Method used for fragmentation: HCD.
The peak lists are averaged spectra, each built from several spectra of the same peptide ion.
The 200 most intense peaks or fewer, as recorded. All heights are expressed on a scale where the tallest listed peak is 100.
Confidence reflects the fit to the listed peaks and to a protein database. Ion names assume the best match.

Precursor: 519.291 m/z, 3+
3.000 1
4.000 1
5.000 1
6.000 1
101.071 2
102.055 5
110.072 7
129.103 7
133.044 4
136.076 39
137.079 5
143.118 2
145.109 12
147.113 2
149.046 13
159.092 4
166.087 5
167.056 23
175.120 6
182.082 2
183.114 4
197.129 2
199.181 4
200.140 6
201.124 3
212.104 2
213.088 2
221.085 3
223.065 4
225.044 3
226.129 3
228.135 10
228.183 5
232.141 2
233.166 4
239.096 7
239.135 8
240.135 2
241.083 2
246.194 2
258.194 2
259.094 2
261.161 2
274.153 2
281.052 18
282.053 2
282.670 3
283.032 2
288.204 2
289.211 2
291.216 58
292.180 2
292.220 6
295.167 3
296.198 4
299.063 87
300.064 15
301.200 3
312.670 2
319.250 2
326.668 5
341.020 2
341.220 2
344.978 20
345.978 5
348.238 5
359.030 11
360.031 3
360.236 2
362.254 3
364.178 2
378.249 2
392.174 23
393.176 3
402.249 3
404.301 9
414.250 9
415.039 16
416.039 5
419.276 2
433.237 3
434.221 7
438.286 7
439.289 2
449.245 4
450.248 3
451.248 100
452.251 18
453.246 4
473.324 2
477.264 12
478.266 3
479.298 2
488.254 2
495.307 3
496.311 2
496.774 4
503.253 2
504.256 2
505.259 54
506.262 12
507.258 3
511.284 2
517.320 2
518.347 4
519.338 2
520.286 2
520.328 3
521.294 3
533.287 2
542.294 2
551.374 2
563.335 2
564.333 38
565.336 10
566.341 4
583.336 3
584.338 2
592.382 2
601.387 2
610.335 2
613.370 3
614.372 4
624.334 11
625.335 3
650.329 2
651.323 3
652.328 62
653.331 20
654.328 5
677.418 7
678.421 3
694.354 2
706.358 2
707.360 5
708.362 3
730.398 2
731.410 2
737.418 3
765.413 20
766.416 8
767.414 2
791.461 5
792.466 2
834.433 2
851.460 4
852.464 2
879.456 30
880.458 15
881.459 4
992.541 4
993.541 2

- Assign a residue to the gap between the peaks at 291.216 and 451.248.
  gap=160.032; residue=cysteine (C) with carbamidomethylation; residue mass=160.031

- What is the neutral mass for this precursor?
  1554.851 Da [(m/z − 1.00728) × 3].

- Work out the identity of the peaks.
  291.216 is y1 +K(itraq4); 451.248 is y2 +C(cam); 226.129 is y2^2; 564.333 is y3 +L; 282.670 is y3^2; 677.418 is y4 +L; 791.461 is y5 +N; 232.141 is b1 +(itraq4)-S; 392.174 is b2 +C(cam); 505.259 is b3 +I; 652.328 is b4 +F; 765.413 is b5 +L; 879.456 is b6 +N; 992.541 is b7 +L; 433.237 is y2-H2O; 434.221 is y2-NH3; 364.178 is a2; 477.264 is a3; 624.334 is a4; 737.418 is a5; 851.460 is a6; 200.140 is int LN-CO; 228.135 is int LN; 233.166 is int IF-CO; 261.161 is int IF; 341.220 is int LNL; 133.044 is imm(C(cam)); 145.109 is cleaved tag; 292.220 is y1 13C; 393.176 is b2 13C; 452.251 is y2 13C; 453.246 is y2 13C2; 478.266 is a3 13C; 506.262 is b3 13C; 507.258 is b3 13C2; 565.336 is y3 13C; 566.341 is y3 13C2; 625.335 is a4 13C; 653.331 is b4 13C; 654.328 is b4 13C2; 678.421 is y4 13C; 766.416 is b5 13C; 767.414 is b5 13C2; 792.466 is y5 13C; 852.464 is a6 13C; 880.458 is b6 13C; 881.459 is b6 13C2; 993.541 is b7 13C

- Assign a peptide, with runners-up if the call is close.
  (itraq4)-SC(cam)IFLNLLC(cam)K(itraq4)
Est. probability: 99%
Lower-ranked matches: nothing close

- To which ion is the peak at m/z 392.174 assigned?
  m/z 392.174 corresponds to b2, i.e. the first 2 residues (SC), charge 1+.

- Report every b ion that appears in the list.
  b1, b2, b3, b4, b5, b6 and b7.

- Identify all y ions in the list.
  y1, y2, y3, y4 and y5.